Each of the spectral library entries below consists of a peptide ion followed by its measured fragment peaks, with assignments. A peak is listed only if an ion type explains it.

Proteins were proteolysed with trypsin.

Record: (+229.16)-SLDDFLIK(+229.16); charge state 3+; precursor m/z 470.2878
• 120.081(64) Imm-F
• 230.170(36) cleaved tag
• 317.201(6) b1
• 376.275(76) y1
• 430.286(7) b2
• 489.358(49) y2
• 545.312(18) b3
• 602.444(8) y3
• 660.339(100) b4
• 779.409(8) a5
• 807.406(22) b5
Est. probability: 99%

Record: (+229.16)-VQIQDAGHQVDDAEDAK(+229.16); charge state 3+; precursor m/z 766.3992
• 110.071(100) Imm-H
• 167.092(15) int GH-CO
• 195.087(7) int GH
• 230.170(38) cleaved tag
• 238.129(4) int HQ-CO
• 244.092(3) int QD
• 266.124(14) int HQ
• 301.243(8) a1
• 323.145(5) int GHQ
• 329.238(16) b1
• 376.275(23) y1
• 394.182(5) int AGHQ
• 429.301(2) a2
• 447.311(61) y2
• 457.296(30) b2
• 539.794(19) b8++
• 542.385(5) a3
• 562.338(19) y3
• 570.379(18) b3
• 594.818(3) b9-H2O++
• 603.823(21) b9++
• 604.325(22) b9++ 13C
• 673.368(3) y4-H2O
• 691.381(14) y4
• 698.437(11) b4
• 710.869(3) b11++
• 711.371(4) b11++ 13C
• 759.876(3) b12-NH3++
• 760.376(4) b12-NH3++ 13C
• 762.417(24) y5
• 768.383(3) b12++
• 768.885(4) b12++ 13C
• 813.464(49) b5
• 877.443(14) y6
• 884.501(22) b6
• 941.523(54) b7
• 992.471(19) y7
• 1078.581(5) b8
• 1091.538(15) y8
• 1202.572(6) y9-NH3
• 1219.598(2) y9
• 1220.602(2) y9 13C
Est. probability: 99%

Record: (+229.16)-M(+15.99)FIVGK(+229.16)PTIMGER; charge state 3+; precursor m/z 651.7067
• 112.087(7) Imm-R-NH3
• 120.081(11) Imm-F
• 158.092(13) y1-NH3
• 175.119(57) y1
• 230.170(100) cleaved tag
• 344.156(9) y3-NH3
• 361.182(6) y3
• 460.275(18) b2-CH4SO
• 492.223(6) y4
• 573.359(20) b3-CH4SO
• 609.347(12) y9++
• 630.373(62) precursor-CH4SO+++
• 637.352(9) b3
• 672.427(11) b4-CH4SO
• 715.425(7) y11++
• 788.955(14) y12++
• 803.406(29) y7
• 1217.682(9) y9
Est. probability: 99%